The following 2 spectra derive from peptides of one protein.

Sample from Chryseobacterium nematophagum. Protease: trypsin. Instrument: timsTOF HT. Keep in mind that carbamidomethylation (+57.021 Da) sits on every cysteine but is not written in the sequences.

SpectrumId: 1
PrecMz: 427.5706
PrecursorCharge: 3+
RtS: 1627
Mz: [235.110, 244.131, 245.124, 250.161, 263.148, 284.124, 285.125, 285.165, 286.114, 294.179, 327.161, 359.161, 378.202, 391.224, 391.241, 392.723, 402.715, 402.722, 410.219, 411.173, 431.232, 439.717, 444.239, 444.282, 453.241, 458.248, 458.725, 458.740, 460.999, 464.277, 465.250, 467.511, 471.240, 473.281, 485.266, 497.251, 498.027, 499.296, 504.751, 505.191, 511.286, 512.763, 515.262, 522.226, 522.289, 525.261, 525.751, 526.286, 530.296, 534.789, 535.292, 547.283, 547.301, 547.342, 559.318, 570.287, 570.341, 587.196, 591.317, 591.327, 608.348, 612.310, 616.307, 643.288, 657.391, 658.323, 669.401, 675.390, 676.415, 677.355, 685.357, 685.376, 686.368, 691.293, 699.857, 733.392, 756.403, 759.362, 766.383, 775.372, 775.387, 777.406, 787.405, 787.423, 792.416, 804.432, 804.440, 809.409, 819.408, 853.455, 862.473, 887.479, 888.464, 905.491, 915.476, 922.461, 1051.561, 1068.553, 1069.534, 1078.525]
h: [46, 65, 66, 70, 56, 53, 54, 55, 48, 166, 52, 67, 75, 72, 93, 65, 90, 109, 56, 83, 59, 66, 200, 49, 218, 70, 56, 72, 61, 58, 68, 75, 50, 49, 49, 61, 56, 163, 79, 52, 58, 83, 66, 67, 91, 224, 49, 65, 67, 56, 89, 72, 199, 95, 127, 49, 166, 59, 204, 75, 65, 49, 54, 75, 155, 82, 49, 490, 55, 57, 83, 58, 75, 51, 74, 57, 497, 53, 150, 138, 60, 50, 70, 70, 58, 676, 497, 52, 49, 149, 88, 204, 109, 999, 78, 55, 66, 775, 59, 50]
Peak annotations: {"294.179": "y2", "378.202": "internal IYT", "391.241": "y3", "402.722": "y6(2+)", "444.239": "y7-H2O(2+)", "453.241": "y7(2+)", "485.266": "b8-H2O(2+)", "515.262": "internal TEQR", "547.342": "y4", "591.317": "y9(2+)", "675.390": "y5", "787.405": "y6-NH3", "804.440": "y6", "887.479": "y7-H2O", "888.464": "y7-NH3", "905.491": "y7", "1068.553": "y8"}
Shortlist:
1. VIYTEQRPFK: 99%

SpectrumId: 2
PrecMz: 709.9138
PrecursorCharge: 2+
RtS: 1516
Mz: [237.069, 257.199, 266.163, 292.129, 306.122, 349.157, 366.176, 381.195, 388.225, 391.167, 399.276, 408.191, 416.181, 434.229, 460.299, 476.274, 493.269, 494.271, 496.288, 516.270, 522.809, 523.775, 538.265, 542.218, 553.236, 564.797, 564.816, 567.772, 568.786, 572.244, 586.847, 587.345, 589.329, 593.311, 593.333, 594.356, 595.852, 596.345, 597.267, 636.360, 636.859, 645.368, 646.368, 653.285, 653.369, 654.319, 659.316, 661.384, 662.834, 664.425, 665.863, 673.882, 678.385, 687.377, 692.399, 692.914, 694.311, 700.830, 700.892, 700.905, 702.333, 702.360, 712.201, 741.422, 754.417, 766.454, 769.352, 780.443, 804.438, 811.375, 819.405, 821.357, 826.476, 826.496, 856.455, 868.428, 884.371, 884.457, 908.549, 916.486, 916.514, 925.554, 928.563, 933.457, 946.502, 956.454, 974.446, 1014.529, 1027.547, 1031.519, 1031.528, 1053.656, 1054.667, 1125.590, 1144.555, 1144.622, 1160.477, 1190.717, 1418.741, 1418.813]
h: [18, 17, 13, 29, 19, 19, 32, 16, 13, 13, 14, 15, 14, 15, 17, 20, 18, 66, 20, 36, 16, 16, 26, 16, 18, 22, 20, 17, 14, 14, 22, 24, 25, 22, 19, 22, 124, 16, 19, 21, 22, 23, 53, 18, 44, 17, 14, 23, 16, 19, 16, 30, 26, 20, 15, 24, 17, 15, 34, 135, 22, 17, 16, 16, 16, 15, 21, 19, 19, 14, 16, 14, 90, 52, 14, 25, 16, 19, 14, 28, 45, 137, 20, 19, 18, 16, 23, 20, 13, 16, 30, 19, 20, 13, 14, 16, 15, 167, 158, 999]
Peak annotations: {"257.199": "y2-H2O", "366.176": "b3", "434.229": "b7-NH3(2+)", "494.271": "b4", "516.270": "b8(2+)", "538.265": "internal VYQF", "587.345": "y9-NH3(2+)", "593.333": "b5", "595.852": "y9(2+)", "636.859": "b10(2+)", "653.369": "y10(2+)", "700.905": "precursor-H2O(2+)", "826.476": "y6", "884.457": "b7", "925.554": "y7", "1031.528": "b8", "1053.656": "y8", "1054.667": "y8+i", "1144.622": "b9", "1190.717": "y9", "1418.813": "precursor"}
Shortlist:
1. IDHKVYQFIKK: 99%

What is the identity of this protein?
T9SS C-terminal target domain-containing protein (D1632_14110, A0A3M7L9R1).

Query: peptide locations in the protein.
VIYTEQRPFK (586-595), IDHKVYQFIKK (614-624).

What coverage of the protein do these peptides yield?
Of the 624 residues in the protein, the peptides cover 21, or 3%.